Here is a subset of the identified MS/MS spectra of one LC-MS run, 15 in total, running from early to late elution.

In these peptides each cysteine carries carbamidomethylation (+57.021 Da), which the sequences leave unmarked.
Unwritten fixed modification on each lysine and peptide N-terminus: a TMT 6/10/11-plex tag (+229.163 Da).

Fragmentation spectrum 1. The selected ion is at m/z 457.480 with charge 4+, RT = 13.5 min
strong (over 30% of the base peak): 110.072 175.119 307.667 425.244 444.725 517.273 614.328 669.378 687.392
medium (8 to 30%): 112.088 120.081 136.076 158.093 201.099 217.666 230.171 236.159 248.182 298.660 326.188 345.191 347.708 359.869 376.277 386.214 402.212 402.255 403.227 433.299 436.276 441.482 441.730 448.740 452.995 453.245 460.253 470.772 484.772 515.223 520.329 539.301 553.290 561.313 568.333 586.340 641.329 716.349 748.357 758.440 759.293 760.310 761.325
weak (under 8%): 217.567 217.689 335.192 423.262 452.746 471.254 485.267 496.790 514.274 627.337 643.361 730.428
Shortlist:
1) EKEFECHSM(+15.99)R (confidence 0.90)
Peaks accounted for: {"imm. H": 110.072, "imm. R-NH3": 112.088, "imm. F": 120.081, "y1-NH3": 158.093, "y1": 175.119, "intact tag": 230.171, "b3++": 423.262, "b4++": 496.790, "b5++": 561.313, "b6++": 641.329}
Further peaks fit a co-eluting peptide: ATPSTAPGTSPR, charge 3, m/z 457.92; its peaks: b2 402.255, y4 460.253, y5 517.273, b4 586.340, y6 614.328

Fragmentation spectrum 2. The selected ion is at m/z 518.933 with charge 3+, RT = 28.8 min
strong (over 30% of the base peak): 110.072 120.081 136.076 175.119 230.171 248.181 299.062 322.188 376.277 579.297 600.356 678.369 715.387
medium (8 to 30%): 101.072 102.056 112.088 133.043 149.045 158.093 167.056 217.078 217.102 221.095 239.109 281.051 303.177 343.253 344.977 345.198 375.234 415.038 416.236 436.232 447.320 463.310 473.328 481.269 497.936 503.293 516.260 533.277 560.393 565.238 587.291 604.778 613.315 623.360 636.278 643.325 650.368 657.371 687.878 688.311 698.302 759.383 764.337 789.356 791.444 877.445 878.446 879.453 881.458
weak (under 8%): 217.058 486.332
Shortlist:
1) EGYVLQATCER (confidence 0.99)
Peaks accounted for: {"imm. Q": 101.072, "imm. E": 102.056, "imm. R-NH3": 112.088, "imm. C(cam)": 133.043, "imm. Y": 136.076, "y1-NH3": 158.093, "y1": 175.119, "intact tag": 230.171, "b2": 416.236, "y4": 565.238, "b3": 579.297, "y5": 636.278, "a4": 650.368, "b4": 678.369, "y6": 764.337, "b5": 791.444}

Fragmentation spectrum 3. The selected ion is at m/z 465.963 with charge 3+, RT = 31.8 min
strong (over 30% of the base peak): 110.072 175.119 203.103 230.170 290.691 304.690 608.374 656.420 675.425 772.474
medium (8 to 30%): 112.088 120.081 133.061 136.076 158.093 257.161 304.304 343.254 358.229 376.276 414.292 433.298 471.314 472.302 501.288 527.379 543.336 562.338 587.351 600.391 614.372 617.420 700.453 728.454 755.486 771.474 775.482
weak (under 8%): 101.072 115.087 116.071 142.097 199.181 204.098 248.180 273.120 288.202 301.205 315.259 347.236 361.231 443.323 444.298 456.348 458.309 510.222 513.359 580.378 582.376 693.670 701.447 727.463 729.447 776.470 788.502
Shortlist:
1) QIHILEGK (confidence 0.99)
Peaks accounted for: {"imm. Q": 101.072, "imm. H": 110.072, "intact tag": 230.170, "b3++": 304.690, "b1": 358.229, "b4++": 361.231, "y1": 376.276, "y2": 433.298, "a2": 443.323, "b2": 471.314, "y3": 562.338, "a3": 580.378, "b3": 608.374, "y4": 675.425, "y5": 788.502}

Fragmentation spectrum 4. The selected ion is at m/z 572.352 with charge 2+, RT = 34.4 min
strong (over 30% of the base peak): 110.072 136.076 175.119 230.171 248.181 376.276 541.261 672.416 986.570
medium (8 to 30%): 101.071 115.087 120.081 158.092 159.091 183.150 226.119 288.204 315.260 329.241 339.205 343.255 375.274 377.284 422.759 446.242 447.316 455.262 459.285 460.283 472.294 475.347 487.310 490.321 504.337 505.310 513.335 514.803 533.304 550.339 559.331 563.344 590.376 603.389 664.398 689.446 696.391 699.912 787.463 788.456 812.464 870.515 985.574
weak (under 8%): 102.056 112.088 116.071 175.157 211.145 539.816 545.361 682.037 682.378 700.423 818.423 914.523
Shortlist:
1) SELLPTVR (confidence 0.98)
Peaks accounted for: {"imm. E": 102.056, "imm. R-NH3": 112.088, "y1-NH3": 158.092, "y1": 175.119, "intact tag": 230.171, "b2": 446.242, "y4-NH3": 455.262, "y4": 472.294, "b3": 559.331, "parent-H2O++": 563.344, "b4": 672.416, "b6": 870.515}

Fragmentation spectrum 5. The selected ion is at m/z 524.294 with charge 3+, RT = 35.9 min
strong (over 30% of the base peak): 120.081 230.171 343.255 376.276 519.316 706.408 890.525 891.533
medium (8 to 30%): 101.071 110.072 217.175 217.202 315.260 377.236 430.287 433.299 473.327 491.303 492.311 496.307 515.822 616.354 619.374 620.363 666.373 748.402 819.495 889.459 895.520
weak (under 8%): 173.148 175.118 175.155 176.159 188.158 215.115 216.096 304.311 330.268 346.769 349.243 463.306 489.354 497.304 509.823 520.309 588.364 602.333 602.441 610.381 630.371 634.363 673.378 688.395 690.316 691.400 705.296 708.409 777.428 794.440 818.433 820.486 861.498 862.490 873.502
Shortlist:
1) AFAFQASQDK (confidence 0.95)
Peaks accounted for: {"imm. Q": 101.071, "imm. F": 120.081, "intact tag": 230.171, "y1": 376.276, "y2": 491.303, "b3": 519.316, "y3-NH3": 602.333, "b4": 666.373, "y5": 777.428, "b5": 794.440}

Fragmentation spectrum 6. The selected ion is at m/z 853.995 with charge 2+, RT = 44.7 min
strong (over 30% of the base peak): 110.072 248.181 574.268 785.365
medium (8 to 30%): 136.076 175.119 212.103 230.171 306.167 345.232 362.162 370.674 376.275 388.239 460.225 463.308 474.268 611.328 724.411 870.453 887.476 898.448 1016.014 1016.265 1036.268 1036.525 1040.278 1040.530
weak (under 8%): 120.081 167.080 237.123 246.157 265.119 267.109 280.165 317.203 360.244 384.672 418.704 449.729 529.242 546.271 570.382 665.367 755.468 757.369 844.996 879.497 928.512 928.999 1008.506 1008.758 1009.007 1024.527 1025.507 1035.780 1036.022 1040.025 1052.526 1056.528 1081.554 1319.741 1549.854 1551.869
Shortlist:
1) SAPVMLTLSDSK (confidence 0.90)
Peaks accounted for: {"intact tag": 230.171, "b1": 317.203, "a2": 360.244, "y1": 376.275, "b2": 388.239, "y2": 463.308, "y4": 665.367, "y6": 879.497, "y10": 1319.741}

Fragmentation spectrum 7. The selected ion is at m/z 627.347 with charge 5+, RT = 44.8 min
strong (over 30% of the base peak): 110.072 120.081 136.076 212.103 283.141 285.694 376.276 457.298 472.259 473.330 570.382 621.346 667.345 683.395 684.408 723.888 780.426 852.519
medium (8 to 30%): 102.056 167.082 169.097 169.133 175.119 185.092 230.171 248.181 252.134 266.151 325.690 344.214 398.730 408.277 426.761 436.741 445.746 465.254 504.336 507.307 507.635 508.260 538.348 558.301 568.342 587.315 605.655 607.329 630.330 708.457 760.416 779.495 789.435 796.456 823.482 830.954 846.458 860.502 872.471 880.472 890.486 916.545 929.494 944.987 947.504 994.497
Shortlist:
1) YDIPATAATATSPTPNPVPSVPANPPK (confidence 0.90)
Peaks accounted for: {"imm. Y": 136.076, "intact tag": 230.171, "int(PAN)": 283.141, "y3++": 285.694, "y1": 376.276, "y6++": 426.761, "y2": 473.330, "b2": 508.260, "y9++": 568.342, "y3": 570.382, "b3": 621.346, "b5": 789.435, "y6": 852.519, "b6-H2O": 872.471, "b6": 890.486}
Further peaks fit a co-eluting peptide: NLPEYTLLCQEHAAVLLHR, charge 4, m/z 627.34; its peaks: y1 175.119, b2 457.298, y4 538.348, b4 683.395, y6 708.457, y7 779.495, b5 846.458, y8 916.545, b6 947.504

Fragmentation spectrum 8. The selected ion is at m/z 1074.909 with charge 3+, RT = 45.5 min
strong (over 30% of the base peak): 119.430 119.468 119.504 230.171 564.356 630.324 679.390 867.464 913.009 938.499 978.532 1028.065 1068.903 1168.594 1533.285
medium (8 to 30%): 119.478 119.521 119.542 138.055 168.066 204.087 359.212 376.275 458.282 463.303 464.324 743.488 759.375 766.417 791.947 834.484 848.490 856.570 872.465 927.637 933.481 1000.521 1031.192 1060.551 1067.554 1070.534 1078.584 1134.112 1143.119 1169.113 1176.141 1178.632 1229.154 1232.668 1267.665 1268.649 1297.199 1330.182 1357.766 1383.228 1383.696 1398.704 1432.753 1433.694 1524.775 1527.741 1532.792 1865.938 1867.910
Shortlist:
1) EVGDELGAKPQLEMVTEATSDTSK (confidence 0.99)
Peaks accounted for: {"intact tag": 230.171, "b1": 359.212, "y1": 376.275, "b2": 458.282, "y2": 463.303, "y3": 564.356, "b4": 630.324, "y4": 679.390, "b5": 759.375, "y5": 766.417, "b11++": 791.947, "b12++": 848.490, "y6": 867.464, "b6": 872.465, "b13++": 913.009, "y15++": 933.481, "y7": 938.499, "b14++": 978.532, "b8": 1000.521, "b15++": 1028.065, "y8": 1067.554, "parent-H2O+++": 1068.903, "b16++": 1078.584, "b17-H2O++": 1134.112, "b17++": 1143.119, "y9": 1168.594, "y18++": 1176.141, "b18++": 1178.632, "b19++": 1229.154, "y19++": 1232.668, "y10": 1267.665, "y20++": 1297.199, "b21++": 1330.182, "b9": 1357.766, "y22++": 1383.228, "y11": 1398.704, "y23++": 1432.753, "y12": 1527.741, "y15": 1865.938}

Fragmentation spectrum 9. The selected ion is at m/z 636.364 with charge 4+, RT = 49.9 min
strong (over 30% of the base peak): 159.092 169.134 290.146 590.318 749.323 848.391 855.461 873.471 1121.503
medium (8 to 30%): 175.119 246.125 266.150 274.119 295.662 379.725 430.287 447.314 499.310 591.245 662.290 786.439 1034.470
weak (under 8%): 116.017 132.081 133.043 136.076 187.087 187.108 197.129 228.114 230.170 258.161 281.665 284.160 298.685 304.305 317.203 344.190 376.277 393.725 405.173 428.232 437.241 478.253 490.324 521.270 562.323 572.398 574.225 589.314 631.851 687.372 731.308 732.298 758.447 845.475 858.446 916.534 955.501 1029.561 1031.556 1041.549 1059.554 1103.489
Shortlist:
1) FIPLSEPAPVPPIPNEQQLAR (confidence 0.90)
Peaks accounted for: {"y1": 175.119, "intact tag": 230.170, "y8++": 478.253, "b2": 490.324, "y11++": 631.851, "y7": 858.446, "b6": 916.534, "y8": 955.501}
Further peaks fit a co-eluting peptide: SLCPVSWVSAWDDR, charge 3, m/z 636.32; its peaks: y2 290.146, y3 405.173, b2 430.287, b3 590.318, y5 662.290, b4 687.372, y6 749.323, b5 786.439, y7 848.391, b6 873.471, y8 1034.470, b7 1059.554, y9 1121.503

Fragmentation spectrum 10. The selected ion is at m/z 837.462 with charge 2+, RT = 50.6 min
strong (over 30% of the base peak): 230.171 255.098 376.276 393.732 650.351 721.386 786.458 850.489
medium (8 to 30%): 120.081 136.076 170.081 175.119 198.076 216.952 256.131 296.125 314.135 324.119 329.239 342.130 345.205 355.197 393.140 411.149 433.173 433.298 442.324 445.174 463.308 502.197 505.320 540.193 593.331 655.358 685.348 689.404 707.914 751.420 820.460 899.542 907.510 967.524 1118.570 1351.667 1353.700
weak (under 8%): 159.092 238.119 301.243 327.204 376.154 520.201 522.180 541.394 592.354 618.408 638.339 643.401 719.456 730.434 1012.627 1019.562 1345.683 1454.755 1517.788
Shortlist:
1) VLVFSEDGYFLR (confidence 0.90)
Peaks accounted for: {"imm. F": 120.081, "imm. Y": 136.076, "y1": 175.119, "intact tag": 230.171, "a1": 301.243, "b1": 329.239, "b2": 442.324, "b3": 541.394, "y5": 655.358, "b7": 1019.562, "y11": 1345.683}
Further peaks fit a co-eluting peptide: TQLASWSDPTEETGPVAGILDTETLEK, charge 4, m/z 837.44; its peaks: y1 376.276, y2 505.320, y3 618.408, b4 643.401, y4 719.456, b5 730.434, b8 1118.570

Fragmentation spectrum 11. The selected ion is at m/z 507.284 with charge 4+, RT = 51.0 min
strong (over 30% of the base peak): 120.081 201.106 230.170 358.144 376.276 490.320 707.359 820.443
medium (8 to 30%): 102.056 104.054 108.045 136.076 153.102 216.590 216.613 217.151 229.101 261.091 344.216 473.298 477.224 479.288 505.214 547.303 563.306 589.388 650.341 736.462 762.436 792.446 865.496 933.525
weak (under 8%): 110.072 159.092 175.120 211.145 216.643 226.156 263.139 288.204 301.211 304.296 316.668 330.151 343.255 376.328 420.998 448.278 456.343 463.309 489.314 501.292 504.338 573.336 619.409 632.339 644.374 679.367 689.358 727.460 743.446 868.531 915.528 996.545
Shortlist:
1) AFDSGIIPMEFVNK (confidence 0.99)
Peaks accounted for: {"imm. E": 102.056, "imm. M": 104.054, "imm. F": 120.081, "int(PM-CO)": 201.106, "int(IP)": 211.145, "int(PM)": 229.101, "intact tag": 230.170, "int(ME)": 261.091, "b1": 301.211, "int(PME)": 358.144, "y1": 376.276, "b2": 448.278, "y2-NH3": 473.298, "y2": 490.320, "int(PMEF)": 505.214, "y7++": 547.303, "b3": 563.306, "y3": 589.388, "b4": 650.341, "a5": 679.367, "b5-H2O": 689.358, "b5": 707.359, "y4": 736.462, "a6": 792.446, "b6": 820.443, "y5": 865.496, "b7-H2O": 915.528, "b7": 933.525, "y6": 996.545}

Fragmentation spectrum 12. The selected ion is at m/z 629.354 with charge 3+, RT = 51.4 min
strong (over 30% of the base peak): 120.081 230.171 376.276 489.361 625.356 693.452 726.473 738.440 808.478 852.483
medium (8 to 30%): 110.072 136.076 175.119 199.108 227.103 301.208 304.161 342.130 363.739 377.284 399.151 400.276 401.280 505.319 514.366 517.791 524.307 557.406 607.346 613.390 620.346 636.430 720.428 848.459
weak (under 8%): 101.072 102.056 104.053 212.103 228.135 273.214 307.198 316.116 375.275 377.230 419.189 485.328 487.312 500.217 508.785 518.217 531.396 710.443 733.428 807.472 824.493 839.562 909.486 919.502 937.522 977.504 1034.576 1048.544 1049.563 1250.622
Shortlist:
1) FFTINPEDGFIK (confidence 0.99)
Peaks accounted for: {"imm. E": 102.056, "imm. F": 120.081, "int(PE-CO)": 199.108, "int(NP)": 212.103, "int(PE)": 227.103, "int(IN)": 228.135, "intact tag": 230.171, "int(PED)": 342.130, "y1": 376.276, "int(PEDG)": 399.151, "y2": 489.361, "y7-H2O++": 508.785, "y7++": 517.791, "b2": 524.307, "b3-H2O": 607.346, "b3": 625.356, "y3": 636.430, "y4": 693.452, "a4": 710.443, "b4-H2O": 720.428, "b4": 738.440, "y5": 808.478, "a5": 824.493, "b5": 852.483, "y6-H2O": 919.502, "y6": 937.522, "y7": 1034.576, "b9": 1250.622}

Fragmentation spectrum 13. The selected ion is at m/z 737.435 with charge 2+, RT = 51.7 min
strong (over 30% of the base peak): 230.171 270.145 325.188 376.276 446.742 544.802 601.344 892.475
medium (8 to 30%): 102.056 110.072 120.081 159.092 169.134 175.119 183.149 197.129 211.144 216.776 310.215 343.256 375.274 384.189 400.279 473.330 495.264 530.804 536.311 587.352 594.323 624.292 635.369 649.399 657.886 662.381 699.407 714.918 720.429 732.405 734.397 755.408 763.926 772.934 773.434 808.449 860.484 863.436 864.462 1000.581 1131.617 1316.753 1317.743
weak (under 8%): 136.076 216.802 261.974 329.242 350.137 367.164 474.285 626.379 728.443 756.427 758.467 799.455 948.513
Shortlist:
1) LSQSLLELWR (confidence 0.85)
2) anything else (confidence 0.15)
Peaks accounted for: {"imm. E": 102.056, "imm. W": 159.092, "y1": 175.119, "intact tag": 230.171, "b1": 343.256, "y3": 474.285, "parent-H2O++": 728.443, "b5": 758.467, "b7": 1000.581, "y9": 1131.617}

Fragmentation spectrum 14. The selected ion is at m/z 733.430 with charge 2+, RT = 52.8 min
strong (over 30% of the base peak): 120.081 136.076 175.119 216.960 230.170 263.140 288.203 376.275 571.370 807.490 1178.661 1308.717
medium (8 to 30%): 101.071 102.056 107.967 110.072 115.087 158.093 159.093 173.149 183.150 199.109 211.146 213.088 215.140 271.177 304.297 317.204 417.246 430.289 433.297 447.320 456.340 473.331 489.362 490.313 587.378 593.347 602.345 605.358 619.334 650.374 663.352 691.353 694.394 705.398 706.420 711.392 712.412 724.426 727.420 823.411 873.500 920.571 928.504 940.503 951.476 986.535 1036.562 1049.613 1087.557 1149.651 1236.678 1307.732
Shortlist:
1) SLYTLLEEIR (confidence 0.99)
Peaks accounted for: {"imm. E": 102.056, "imm. Y": 136.076, "y1-NH3": 158.093, "y1": 175.119, "intact tag": 230.170, "y2-NH3": 271.177, "y2": 288.203, "b1": 317.204, "y3": 417.246, "b2": 430.289, "b3": 593.347, "b4": 694.394, "parent-H2O++": 724.426, "b5": 807.490, "y7": 873.500, "b6": 920.571, "y8": 1036.562, "b7": 1049.613, "y9": 1149.651, "b8": 1178.661}

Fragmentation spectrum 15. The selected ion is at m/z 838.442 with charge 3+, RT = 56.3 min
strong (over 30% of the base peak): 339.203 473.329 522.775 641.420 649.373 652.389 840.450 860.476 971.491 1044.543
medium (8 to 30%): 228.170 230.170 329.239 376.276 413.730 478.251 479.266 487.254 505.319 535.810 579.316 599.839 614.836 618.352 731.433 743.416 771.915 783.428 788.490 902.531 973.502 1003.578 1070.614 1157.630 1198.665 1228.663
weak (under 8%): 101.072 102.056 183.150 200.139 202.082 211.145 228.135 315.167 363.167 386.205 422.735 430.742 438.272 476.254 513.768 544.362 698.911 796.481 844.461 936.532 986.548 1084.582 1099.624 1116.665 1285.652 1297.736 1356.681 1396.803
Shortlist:
1) VPSTETEALASNLMGMFEK (confidence 0.99)
Peaks accounted for: {"imm. E": 102.056, "intact tag": 230.170, "int(SNL)": 315.167, "b1": 329.239, "y1": 376.276, "int(LASN)": 386.205, "y2": 505.319, "y3": 652.389, "b5": 743.416, "y4": 783.428, "y5": 840.450, "b6": 844.461, "y6": 971.491, "b7": 973.502, "b8": 1044.543, "y7": 1084.582, "b9": 1157.630, "b10": 1228.663, "y9": 1285.652, "y10": 1356.681}

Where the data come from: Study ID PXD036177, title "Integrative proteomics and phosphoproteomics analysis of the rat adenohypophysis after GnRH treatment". Taxonomy: Rattus norvegicus. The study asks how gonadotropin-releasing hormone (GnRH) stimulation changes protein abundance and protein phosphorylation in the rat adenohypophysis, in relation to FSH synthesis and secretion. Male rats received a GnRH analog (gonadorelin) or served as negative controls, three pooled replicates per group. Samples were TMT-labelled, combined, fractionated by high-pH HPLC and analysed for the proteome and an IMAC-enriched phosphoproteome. Sample details: material: adenohypophysis; multiplexed conditions: negative control and GnRH (gonadorelin) treated. Peptides were produced with trypsin as the protease. Instrument = Q Exactive HF; fragmentation = HCD.